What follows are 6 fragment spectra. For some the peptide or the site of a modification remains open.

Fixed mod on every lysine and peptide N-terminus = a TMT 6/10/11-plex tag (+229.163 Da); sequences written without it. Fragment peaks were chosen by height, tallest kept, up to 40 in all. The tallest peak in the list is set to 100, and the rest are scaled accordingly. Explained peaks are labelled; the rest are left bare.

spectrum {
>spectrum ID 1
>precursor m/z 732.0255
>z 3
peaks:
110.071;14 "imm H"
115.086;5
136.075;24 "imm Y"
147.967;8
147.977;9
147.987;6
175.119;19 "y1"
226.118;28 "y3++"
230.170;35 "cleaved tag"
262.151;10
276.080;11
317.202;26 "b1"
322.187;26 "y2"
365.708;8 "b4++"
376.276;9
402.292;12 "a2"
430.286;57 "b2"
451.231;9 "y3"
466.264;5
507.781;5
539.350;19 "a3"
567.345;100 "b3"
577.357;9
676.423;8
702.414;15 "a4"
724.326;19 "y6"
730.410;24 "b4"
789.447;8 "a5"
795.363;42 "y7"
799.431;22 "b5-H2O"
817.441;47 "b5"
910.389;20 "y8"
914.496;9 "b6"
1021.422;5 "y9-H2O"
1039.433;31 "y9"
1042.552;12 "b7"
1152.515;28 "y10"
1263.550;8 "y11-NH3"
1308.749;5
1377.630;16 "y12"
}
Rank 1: SIHYSPQLEDAGSEEFR, 99%

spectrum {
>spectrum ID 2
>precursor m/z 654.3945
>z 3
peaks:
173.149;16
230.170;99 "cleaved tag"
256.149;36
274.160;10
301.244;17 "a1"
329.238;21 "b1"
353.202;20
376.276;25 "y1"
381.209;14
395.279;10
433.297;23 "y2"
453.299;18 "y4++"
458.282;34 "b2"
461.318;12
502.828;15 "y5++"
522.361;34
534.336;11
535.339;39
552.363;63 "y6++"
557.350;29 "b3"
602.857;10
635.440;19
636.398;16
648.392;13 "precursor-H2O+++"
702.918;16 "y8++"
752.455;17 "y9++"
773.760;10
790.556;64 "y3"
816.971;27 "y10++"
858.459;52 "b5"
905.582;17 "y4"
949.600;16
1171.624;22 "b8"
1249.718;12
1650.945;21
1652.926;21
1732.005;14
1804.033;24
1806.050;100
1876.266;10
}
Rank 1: VEVWDVVDKGK, 99%

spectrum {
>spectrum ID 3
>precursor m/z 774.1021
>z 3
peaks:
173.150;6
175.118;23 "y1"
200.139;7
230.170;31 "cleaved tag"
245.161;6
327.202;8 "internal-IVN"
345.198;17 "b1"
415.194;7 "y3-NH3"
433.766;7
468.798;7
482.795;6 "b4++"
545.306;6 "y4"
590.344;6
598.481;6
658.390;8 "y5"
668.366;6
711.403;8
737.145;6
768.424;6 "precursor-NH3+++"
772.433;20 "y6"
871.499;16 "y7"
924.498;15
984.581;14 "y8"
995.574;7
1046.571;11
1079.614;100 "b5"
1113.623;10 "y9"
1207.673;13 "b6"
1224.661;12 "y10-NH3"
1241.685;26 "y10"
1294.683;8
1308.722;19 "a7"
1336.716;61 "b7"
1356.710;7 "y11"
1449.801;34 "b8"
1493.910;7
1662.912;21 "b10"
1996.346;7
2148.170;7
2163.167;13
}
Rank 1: DYKVDQEIVNIIQER, 99%

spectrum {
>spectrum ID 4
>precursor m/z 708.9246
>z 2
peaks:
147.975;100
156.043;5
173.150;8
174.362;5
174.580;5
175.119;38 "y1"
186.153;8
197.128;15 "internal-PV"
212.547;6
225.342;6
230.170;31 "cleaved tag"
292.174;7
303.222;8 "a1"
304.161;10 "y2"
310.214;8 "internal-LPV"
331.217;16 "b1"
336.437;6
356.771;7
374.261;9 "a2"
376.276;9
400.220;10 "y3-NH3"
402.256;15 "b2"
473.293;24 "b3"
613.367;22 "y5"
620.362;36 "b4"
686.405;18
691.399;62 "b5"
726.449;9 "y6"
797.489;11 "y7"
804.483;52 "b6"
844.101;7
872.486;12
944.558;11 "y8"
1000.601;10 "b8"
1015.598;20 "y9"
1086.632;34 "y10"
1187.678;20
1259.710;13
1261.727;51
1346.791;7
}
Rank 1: TAAFALPVLER, 99%

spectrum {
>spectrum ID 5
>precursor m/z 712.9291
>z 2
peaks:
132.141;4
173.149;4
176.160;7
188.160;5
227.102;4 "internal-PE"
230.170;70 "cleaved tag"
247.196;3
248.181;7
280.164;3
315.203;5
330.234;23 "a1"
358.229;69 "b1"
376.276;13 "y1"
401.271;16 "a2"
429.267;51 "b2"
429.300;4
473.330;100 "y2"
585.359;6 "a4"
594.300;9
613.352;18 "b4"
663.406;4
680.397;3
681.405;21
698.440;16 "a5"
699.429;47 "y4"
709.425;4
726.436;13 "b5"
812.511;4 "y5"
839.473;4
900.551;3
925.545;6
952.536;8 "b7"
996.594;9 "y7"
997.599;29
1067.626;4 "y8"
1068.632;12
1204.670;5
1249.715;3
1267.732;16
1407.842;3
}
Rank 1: QAPSLPEPK, 80%

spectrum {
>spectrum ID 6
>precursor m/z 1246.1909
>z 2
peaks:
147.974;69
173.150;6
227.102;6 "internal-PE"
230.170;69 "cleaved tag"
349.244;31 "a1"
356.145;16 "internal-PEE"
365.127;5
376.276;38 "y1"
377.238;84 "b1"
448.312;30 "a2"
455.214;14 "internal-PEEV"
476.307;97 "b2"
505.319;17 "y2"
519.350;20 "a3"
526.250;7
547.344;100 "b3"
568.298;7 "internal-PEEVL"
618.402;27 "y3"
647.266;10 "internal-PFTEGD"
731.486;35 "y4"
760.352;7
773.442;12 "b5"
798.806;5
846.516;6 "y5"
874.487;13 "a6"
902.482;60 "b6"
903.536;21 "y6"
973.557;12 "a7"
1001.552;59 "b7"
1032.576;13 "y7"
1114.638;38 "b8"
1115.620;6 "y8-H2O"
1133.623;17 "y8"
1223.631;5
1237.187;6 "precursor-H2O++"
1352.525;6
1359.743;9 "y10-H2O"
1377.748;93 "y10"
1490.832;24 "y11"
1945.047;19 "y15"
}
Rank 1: FVAPEEVLPFTEGDILEK, 99%

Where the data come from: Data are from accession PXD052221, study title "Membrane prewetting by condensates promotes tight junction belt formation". The sample under study is from Canis lupus familiaris. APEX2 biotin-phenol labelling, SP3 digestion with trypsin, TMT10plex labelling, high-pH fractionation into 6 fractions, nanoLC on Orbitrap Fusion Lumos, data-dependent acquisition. The sample was digested using trypsin. The instrument was Orbitrap Fusion Lumos.